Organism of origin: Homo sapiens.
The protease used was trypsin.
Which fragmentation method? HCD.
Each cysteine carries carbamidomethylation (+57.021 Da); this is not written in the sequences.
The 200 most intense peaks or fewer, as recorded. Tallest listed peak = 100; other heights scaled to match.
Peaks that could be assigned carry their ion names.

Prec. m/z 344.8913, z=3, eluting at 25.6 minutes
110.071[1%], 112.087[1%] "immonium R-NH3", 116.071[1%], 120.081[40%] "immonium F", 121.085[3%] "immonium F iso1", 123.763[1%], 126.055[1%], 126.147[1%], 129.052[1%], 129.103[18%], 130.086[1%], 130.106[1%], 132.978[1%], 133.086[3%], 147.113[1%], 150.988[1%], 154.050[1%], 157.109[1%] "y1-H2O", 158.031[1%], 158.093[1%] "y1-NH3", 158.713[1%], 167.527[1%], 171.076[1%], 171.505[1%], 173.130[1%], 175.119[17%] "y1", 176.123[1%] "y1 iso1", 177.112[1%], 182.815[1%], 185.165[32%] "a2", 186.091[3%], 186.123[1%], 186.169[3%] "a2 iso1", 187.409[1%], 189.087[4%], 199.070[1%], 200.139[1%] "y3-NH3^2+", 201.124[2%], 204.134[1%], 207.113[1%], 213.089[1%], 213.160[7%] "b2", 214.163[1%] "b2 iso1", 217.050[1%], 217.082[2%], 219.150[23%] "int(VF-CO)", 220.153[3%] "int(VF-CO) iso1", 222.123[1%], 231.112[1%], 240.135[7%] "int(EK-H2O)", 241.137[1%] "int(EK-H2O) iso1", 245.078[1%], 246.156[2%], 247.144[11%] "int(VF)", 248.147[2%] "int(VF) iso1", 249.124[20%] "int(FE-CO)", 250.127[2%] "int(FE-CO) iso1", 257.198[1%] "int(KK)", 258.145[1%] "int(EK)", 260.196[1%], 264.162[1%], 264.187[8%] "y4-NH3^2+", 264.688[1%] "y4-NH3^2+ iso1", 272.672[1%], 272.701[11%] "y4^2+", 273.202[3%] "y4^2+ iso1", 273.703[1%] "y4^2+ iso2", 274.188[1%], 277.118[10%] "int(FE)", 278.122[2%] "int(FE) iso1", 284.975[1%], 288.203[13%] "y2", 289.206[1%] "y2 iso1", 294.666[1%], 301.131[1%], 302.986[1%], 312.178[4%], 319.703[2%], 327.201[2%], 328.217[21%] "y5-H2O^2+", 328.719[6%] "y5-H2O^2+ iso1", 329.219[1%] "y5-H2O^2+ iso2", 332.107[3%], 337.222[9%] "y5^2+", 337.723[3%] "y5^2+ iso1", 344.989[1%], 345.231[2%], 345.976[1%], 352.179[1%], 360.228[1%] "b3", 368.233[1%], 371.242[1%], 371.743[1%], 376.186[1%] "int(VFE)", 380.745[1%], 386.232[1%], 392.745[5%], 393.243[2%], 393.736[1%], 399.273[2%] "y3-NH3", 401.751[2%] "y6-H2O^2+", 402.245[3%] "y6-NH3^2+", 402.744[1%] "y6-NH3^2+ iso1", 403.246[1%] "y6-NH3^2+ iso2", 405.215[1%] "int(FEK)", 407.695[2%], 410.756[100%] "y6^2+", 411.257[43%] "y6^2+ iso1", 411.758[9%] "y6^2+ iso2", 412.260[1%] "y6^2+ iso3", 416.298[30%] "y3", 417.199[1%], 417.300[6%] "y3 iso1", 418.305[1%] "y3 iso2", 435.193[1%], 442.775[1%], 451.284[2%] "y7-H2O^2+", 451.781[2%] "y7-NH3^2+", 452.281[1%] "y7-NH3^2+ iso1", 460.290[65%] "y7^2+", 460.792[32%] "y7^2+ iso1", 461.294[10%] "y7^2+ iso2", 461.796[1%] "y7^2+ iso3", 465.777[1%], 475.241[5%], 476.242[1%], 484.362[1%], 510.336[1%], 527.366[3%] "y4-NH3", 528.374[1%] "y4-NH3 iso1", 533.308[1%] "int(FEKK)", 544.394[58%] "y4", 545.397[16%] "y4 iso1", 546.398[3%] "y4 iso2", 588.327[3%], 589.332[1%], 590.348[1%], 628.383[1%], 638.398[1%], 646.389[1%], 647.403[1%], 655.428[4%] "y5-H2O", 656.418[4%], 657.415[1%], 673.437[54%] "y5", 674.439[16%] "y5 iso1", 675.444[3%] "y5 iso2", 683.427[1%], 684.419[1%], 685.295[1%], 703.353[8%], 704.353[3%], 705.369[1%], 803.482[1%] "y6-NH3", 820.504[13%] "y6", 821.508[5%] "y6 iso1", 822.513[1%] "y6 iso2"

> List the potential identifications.
IVFEKKLR, very strong

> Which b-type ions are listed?
b2 and b3.